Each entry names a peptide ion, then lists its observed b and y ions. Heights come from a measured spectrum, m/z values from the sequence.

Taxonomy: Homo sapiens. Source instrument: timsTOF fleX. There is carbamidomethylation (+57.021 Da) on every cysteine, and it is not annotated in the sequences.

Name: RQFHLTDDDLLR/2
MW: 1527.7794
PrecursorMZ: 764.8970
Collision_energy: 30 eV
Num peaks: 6
401.287 100 y3
631.341 30 y5
1013.480 15 b8
1097.559 62 y9
1128.507 58 b9
1244.627 42 y10

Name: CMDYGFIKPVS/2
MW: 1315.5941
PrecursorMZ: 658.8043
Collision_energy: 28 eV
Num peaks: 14
292.078 33 b2
302.171 84 y3
407.105 44 b3
430.266 36 y4
543.350 39 y5
570.169 34 b4
627.190 27 b5
690.419 39 y6
747.440 100 y7
774.259 47 b6
887.343 54 b7
910.503 41 y8
1015.438 25 b8
1025.530 29 y9

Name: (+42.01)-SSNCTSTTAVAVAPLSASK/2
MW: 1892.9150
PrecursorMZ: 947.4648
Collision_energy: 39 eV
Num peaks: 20
392.214 36 y4
491.155 39 b4
505.298 27 y5
602.351 45 y6
673.388 100 y7
679.235 31 b6
772.456 35 y8
780.283 34 b7
843.493 14 y9
881.331 24 b8
942.562 22 y10
952.368 52 b9
1013.599 14 y11
1051.436 44 b10
1114.647 43 y12
1122.473 42 b11
1221.542 22 b12
1292.579 47 b13
1302.726 28 y14
1403.774 37 y15

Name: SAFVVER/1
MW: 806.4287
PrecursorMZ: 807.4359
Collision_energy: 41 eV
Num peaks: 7
304.162 65 y2
306.145 53 b3
403.230 63 y3
405.213 34 b4
502.298 100 y4
504.282 66 b5
633.324 67 b6